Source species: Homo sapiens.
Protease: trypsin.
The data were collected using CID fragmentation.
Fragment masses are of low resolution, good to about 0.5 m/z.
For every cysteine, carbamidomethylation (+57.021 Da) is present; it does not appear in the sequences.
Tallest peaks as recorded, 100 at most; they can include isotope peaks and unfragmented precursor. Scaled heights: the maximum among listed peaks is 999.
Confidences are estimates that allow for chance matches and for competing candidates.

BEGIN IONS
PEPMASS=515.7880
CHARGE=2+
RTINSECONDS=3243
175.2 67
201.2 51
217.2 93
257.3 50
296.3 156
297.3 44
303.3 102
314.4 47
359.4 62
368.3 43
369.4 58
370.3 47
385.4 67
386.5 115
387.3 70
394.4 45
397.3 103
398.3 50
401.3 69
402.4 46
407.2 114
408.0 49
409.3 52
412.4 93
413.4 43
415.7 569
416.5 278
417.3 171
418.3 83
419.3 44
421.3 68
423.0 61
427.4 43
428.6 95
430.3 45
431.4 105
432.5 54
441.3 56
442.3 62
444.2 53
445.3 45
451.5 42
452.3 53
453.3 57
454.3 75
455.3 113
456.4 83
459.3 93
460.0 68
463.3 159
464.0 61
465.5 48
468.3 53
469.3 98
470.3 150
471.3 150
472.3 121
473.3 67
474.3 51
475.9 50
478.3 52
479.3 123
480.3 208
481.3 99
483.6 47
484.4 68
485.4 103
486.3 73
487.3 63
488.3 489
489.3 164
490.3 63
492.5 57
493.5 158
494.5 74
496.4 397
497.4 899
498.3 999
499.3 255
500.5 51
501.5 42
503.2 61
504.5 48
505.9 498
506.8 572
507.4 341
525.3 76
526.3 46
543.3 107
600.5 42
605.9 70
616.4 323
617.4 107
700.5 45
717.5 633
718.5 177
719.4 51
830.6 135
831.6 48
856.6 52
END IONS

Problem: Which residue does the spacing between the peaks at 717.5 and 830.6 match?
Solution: The spacing comes out at 113.1. That corresponds to leucine or isoleucine (L/I), residue mass 113.1.

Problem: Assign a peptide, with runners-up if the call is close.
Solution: {"LSITQGQQR": "99%"}

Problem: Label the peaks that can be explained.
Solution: 717.5: y6, 506.8: precursor-H2O++, 488.3: y4, 616.4: y5, 718.5: y6 13C, 489.3: y4 13C, 296.3: b3-H2O, 471.3: y4-NH3, 830.6: y7, 543.3: b5, 617.4: y5 13C, 431.4: y3, 397.3: b4-H2O, 303.3: y2, 459.3: y8++, 175.2: y1, 856.6: b8, 201.2: b2, 831.6: y7 13C, 314.4: b3, 600.5: b6

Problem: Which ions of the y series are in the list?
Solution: y1, y2, y3, y4, y5, y6, y7 and y8.

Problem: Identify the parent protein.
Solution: Isoform 3 of Paired immunoglobulin-like type 2 receptor alpha (PILRA, Q9UKJ1-3), residues 147 to 155.